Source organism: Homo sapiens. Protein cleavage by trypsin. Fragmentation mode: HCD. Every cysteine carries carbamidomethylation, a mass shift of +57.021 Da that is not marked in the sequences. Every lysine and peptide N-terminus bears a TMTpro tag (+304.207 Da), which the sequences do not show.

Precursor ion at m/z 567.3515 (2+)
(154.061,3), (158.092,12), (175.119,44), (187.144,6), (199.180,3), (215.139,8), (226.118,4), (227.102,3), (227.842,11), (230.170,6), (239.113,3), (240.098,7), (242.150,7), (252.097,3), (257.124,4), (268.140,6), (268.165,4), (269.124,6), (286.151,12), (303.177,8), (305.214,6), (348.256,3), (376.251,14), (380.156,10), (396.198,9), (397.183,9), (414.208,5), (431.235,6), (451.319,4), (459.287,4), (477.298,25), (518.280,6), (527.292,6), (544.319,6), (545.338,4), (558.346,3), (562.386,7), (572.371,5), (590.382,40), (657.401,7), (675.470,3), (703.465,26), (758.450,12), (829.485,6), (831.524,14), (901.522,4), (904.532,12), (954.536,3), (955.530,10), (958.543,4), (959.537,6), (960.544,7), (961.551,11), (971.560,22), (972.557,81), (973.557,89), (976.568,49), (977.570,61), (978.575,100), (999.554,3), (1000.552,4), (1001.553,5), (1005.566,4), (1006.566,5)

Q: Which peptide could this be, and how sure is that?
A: {"ATLLQQR": "very strong, 99%"}

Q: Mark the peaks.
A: 158.09: y1-NH3, 175.12: y1, 286.15: y2-NH3, 303.18: y2, 305.21: tag ion, 348.26: a1, 376.25: b1, 414.21: y3-NH3, 431.24: y3, 459.29: b2-H2O, 477.30: b2, 527.29: y4-NH3, 544.32: y4, 558.35: p-H2O 2+, 562.39: a3, 572.37: b3-H2O, 590.38: b3, 657.40: y5, 675.47: a4, 703.47: b4, 758.45: y6, 831.52: b5

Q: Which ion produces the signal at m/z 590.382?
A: Ion: b3. m/z: 590.382. Corresponds to the first 3 residues (ATL), charge 1+.

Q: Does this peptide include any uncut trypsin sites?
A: Count: 0.